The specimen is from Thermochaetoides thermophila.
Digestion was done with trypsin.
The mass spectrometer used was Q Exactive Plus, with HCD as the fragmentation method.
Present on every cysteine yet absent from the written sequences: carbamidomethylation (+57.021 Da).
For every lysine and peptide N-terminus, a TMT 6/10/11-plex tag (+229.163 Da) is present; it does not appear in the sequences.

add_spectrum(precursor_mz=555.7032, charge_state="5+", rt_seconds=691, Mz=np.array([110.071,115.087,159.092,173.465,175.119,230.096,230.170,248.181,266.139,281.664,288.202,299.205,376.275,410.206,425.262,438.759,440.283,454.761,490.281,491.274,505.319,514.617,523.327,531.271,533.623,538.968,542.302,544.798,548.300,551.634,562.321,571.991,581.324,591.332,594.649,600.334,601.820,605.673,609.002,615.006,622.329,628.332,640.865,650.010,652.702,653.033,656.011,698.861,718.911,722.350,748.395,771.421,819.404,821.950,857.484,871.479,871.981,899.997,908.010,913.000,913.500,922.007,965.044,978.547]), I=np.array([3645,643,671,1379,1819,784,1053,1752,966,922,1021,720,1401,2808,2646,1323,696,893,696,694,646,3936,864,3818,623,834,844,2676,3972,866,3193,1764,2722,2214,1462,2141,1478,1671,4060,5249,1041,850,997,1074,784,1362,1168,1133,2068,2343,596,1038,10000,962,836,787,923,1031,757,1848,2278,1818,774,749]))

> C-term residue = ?
That is arginine (R).

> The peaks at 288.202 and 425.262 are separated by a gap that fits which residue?
Gap of 137.060 observed, consistent with residue mass 137.059 for histidine (H).

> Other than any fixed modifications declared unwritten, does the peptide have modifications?
Yes, deamidation on N13.

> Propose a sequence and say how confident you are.
1) RAPAPGEAPRPPN(+0.98)TVTIPCHHIR | highly likely

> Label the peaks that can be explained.
175.12,y1
288.20,y2
425.26,y3
562.32,y4
281.66,y4++
722.35,y5
819.40,y6
410.21,y6++
454.76,b7++
490.28,b8++
771.42,b13++
514.62,b13+++
821.95,b14++
548.30,b14+++
871.48,b15++
581.32,b15+++
922.01,b16++
615.01,b16+++
978.55,b17++
652.70,b17+++
440.28,b2-NH3
913.00,b16-H2O++
110.07,imm H
230.17,intact tag
653.03,b17+++ isotope
871.98,b15++ isotope
913.50,b16-H2O++ isotope